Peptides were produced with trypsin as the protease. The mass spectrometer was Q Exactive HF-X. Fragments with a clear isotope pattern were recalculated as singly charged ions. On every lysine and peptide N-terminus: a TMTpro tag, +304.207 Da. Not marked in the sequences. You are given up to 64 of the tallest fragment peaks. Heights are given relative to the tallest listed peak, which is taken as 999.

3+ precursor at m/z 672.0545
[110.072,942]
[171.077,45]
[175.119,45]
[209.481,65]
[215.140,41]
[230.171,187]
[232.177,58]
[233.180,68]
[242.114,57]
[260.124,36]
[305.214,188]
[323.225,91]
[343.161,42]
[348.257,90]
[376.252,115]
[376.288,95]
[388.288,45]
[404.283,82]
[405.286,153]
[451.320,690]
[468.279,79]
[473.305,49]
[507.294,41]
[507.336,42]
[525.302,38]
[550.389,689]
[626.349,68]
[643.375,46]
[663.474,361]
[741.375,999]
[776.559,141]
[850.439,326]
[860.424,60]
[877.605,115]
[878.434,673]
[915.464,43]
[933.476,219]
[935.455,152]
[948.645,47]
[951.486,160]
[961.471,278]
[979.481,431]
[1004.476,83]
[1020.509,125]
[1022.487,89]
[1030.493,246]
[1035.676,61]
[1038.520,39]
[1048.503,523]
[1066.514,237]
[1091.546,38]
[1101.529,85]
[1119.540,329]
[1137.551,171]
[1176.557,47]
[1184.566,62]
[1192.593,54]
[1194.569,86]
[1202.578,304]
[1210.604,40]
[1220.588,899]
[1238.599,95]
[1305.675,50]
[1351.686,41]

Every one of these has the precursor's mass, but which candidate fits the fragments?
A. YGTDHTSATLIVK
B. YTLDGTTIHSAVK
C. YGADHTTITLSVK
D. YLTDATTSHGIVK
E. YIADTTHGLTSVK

(A)
Ion matches (b and y): 17 for A, 3 for B, 4 for C, 5 for D and 3 for E.

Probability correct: 99%
Fragment assignments: 741.375 (b4+); 110.072 (imm. H); 1220.588 (b9-H2O+); 451.320 (y1+); 550.389 (y2+); 878.434 (b5+); 1048.503 (b7-H2O+); 979.481 (b6+); 663.474 (y3+); 1119.540 (b8-H2O+); 850.439 (a5+); 961.471 (b6-H2O+); 1066.514 (b7+); 305.214 (whole tag); 1137.551 (b8+); 951.486 (a6+); 776.559 (y4+); 877.605 (y5+); 1238.599 (b9+); 468.279 (b1+); 626.349 (b3+); 1035.676 (y7+); 860.424 (b5-H2O+); 242.114 (int TSA-H2O); 948.645 (y6+); 215.140 (int TL); 1351.686 (b10+); 507.294 (b2-H2O+); 1210.604 (a9+); 1038.520 (a7+); 525.302 (b2+); 260.124 (int TSA)